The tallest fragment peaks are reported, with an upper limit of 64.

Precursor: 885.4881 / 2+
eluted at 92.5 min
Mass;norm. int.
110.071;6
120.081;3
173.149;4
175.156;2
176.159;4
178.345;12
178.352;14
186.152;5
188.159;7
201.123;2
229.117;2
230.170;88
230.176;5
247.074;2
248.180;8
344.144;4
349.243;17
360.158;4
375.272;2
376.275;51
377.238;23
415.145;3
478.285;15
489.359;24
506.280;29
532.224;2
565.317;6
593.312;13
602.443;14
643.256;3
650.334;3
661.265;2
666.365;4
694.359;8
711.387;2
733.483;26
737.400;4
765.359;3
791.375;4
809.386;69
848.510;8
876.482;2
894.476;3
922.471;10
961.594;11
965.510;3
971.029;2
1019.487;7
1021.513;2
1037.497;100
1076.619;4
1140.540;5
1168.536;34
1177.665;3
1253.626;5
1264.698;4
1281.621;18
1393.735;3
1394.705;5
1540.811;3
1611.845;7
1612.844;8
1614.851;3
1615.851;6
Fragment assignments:
376.275  y1
489.359  y2
602.443  y3
733.483  y4
848.510  y5
961.594  y6
1076.619  y7
1177.665  y8
1264.698  y9
1393.735  y10
377.238  b1
506.280  b2
593.312  b3
694.359  b4
809.386  b5
922.471  b6
1037.497  b7
1168.536  b8
1281.621  b9
1394.705  b10
791.375  b5-H2O
1019.487  b7-H2O
349.243  a1
478.285  a2
565.317  a3
666.365  a4
894.476  a6
1140.540  a8
1253.626  a9
876.482  parent-H2O++
201.123  internal DL-CO
229.117  internal DL
247.074  internal DM
344.144  internal DLD
360.158  internal LDM
120.081  F immonium
230.170  tag ion
Sequence: [+229.1629]-FESTDLDMLIK[+229.1629]
Confidence: near certain, 99%
PTMs: a TMT 6/10/11-plex tag on the N-terminus and a TMT 6/10/11-plex tag on K11 | Precursor error: -4.0 ppm | Intensity explained: 83% | Backbone bonds with an ion: 10 of 10 | Observed mass: 1768.962 Da

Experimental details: Organisms in this study: Homo sapiens and Mus musculus. Cryo-pulverized tumors lysed in 8M urea, LysC/trypsin digested, TMT11 labelled, high-pH RP fractionated (96 to 25 fractions); Fe-NTA phosphopeptide enrichment; Easy-nLC 1200 with Orbitrap Fusion Lumos, HCD. Sample details: material: patient-derived xenograft tumor; clinical group: ER-positive breast cancer; fraction: 04. The protein sample was treated with trypsin for digestion. Tandem mass spectra were obtained by HCD.